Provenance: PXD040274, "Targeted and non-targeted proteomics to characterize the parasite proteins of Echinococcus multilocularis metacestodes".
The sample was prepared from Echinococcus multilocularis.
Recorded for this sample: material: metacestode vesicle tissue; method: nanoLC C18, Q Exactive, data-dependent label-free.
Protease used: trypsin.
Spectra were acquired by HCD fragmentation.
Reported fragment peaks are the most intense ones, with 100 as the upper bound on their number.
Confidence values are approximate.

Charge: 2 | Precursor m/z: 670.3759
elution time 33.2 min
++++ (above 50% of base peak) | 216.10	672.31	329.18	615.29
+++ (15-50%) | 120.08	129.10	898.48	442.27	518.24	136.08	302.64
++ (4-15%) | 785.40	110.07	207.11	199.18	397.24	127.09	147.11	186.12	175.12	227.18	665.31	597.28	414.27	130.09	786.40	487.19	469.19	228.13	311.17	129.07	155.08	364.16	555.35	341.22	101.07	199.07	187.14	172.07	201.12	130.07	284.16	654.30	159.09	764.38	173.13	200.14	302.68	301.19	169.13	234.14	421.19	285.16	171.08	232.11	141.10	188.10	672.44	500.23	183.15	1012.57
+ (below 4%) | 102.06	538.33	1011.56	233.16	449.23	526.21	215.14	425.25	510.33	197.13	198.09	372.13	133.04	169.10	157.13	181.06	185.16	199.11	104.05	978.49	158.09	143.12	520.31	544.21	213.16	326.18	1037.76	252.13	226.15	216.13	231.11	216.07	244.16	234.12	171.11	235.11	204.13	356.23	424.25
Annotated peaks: y1 = 147.11; y2 = 204.13; y3 = 364.16; y4 = 421.19; y5 = 518.24; y6 = 615.29; y7 = 672.31; y8 = 785.40; y9 = 898.48; y10 = 1011.56; b2 = 216.10; b3 = 329.18; b4 = 442.27; b5 = 555.35; y1-H2O = 129.10; y1-NH3 = 130.09; y2-H2O = 186.12; b2-H2O = 198.09; b2-NH3 = 199.07; b3-H2O = 311.17; b4-H2O = 424.25; b5-NH3 = 538.33; a2 = 188.10; a3 = 301.19; a4 = 414.27; int(GP-CO) = 127.09; int(IG-CO) = 143.12; int(GP) = 155.08; int(IG) = 171.11; int(LI-CO) = 199.18; int(NL-CO) = 200.14; int(LI) = 227.18; int(NL) = 228.13; int(GPP) = 252.13; int(NLI) = 341.22; int(PGC[Carbamidomethyl]G) = 372.13; int(PPGC[Carbamidomethyl]G) = 469.19; immonium C(cam) = 133.04; y10 M+1 = 1012.57
Suggested sequence: TNLILIGPPGC[Carbamidomethyl]GK (prob. 0.99)
Modified residues: carbamidomethylation on C11
Precursor error: +3.2 ppm
Matched intensity: 63%
Backbone bonds with an ion: 11 of 12
Protein: Adenylate kinase 2 mitochondrial (EmuJ_000421700, A0A068XXP8)
Residues: 21-33
Residues the ladder does not order: T1-N2